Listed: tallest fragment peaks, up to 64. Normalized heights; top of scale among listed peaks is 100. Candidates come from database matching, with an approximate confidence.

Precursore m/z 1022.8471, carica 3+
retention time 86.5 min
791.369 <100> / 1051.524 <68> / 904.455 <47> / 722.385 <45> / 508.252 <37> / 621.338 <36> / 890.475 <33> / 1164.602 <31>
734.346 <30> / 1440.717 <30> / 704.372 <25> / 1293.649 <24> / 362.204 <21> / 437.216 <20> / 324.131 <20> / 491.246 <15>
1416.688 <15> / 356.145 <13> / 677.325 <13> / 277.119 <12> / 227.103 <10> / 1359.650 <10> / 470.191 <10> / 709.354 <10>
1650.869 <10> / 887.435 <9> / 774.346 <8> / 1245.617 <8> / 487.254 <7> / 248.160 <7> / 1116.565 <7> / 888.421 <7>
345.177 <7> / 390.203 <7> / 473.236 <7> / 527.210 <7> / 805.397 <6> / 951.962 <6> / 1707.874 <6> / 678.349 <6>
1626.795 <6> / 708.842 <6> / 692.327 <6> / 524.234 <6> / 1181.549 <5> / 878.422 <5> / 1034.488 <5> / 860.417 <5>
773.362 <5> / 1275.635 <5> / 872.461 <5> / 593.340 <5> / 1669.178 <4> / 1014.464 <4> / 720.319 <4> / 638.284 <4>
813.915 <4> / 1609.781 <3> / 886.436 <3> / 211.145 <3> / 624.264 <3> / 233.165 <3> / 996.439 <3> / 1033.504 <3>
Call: DAHLALTPAPEENGPIFEIFLGGWENTK (very strong, 99%)
Modified residues: none; Molecular formula: C141H208N34O43; Calculated mass: 3065.5135 Da; Cleavages seen: 21 of 27; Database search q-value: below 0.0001; Precursor neutral mass: 3065.519 Da
Ion assignments:
y2 +TK 248.160
y3 +N 362.204
y4 +E 491.246
y5 +W 677.325
y6 +G 734.346
y7 +G 791.369
y8 +L 904.455
y9 +F 1051.524
y10 +I 1164.602
y11 +E 1293.649
y12 +F 1440.717
y14 +PI 1650.869
y15 +G 1707.874
b3 +DAH 324.131
b4 +L 437.216
b5 +A 508.252
b6 +L 621.338
b7 +T 722.385
b9 +PA 890.475
b11 +PE 1116.565
b12 +E 1245.617
b13 +N 1359.650
b14 +G 1416.688
b14++ 708.842
b16 +PI 1626.795
b16++ 813.915
b17++ +F 887.435
b18++ +E 951.962
y3-NH3 345.177
y4-H2O 473.236
y7-H2O 773.362
y7-NH3 774.346
y8-H2O 886.436
y9-H2O 1033.504
y9-NH3 1034.488
y11-H2O 1275.635
b7-H2O 704.372
b9-H2O 872.461
b16-NH3 1609.781
b16-NH3++ 805.397
a6 593.340
PI internal 211.145
PE internal 227.103
FE internal 277.119
PEE internal 356.145
IFE internal 390.203
PEEN internal 470.191
PIFE internal 487.254
PAPEE internal 524.234
PEENG internal 527.210
PEENGP internal 624.264

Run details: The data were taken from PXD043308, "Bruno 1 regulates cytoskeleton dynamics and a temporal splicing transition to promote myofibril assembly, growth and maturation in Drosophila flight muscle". Species of origin: Drosophila melanogaster. Conditions of this sample: material: flight muscle. Digest: trypsin. Spectra were acquired by HCD fragmentation; the instrument was Q Exactive HF.